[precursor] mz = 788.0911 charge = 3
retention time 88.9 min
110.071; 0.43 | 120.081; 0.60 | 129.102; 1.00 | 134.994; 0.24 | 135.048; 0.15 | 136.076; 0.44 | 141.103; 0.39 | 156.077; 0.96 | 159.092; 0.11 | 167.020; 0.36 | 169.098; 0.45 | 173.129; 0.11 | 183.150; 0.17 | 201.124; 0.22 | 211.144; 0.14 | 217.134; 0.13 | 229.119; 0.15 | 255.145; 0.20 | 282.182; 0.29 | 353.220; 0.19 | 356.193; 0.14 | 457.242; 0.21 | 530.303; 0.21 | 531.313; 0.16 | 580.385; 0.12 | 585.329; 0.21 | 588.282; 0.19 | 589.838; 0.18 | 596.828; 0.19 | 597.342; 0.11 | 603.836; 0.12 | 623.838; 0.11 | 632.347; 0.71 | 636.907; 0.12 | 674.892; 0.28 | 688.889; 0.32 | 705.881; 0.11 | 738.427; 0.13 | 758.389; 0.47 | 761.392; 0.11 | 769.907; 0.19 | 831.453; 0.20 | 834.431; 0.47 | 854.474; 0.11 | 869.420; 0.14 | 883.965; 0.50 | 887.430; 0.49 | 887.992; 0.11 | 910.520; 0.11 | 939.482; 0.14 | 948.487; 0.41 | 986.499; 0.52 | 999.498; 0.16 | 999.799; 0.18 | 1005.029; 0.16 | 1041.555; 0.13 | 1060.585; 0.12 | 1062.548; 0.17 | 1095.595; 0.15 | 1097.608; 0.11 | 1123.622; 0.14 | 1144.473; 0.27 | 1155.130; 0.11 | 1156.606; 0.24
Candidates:
- APLAKVIHDNFGIVEGLMTTVH [99%]
Calculated monoisotopic mass: 2361.2515 Da
Precursor error: -0.0 ppm
Matched intensity: 55%
Cleavages seen: 16 of 21
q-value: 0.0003
Protein: Glyceraldehyde-3-phosphate dehydrogenase (GAPDH, P04406)
Protein's organism: Homo sapiens
Peak annotations:
- 110.071: imm H
- 120.081: imm F
- 141.103: a2
- 156.077: y1
- 169.098: b2
- 173.129: internal TV-CO
- 183.150: internal PL-CO
- 201.124: internal TV
- 211.144: internal PL
- 229.119: internal VE
- 255.145: y2
- 282.182: b3
- 353.220: b4
- 356.193: y3
- 457.242: y4
- 530.303: b10²⁺
- 580.385: b6
- 588.282: y5
- 603.836: b11²⁺
- 623.838: b12-NH3²⁺
- 632.347: b12²⁺
- 688.889: b13²⁺
- 738.427: b14²⁺
- 758.389: y7
- 831.453: b16²⁺
- 869.420: y8-H2O
- 887.430: y8
- 887.992: b17²⁺
- 986.499: y9
- 1095.595: b21-NH3²⁺
- 1156.606: y11

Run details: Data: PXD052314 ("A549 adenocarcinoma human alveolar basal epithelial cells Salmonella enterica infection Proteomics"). Species in the dataset: Escherichia coli and Homo sapiens. Take into account that no protease digestion was applied to these peptides. These are HCD spectra acquired on Orbitrap Exploris 480.